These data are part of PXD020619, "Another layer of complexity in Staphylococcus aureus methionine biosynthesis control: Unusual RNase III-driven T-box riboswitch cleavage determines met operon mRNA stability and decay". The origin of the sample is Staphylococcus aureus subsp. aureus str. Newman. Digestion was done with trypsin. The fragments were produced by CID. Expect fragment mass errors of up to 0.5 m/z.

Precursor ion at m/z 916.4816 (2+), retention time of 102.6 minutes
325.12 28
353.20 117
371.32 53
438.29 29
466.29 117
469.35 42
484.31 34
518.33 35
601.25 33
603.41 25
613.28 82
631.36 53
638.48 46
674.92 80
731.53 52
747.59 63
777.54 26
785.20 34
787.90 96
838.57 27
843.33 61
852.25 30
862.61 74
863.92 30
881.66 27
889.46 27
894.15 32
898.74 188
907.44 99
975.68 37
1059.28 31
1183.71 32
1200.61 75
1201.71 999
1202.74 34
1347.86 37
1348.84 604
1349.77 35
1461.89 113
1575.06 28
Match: no confident match
Measured neutral mass: 1830.949 Da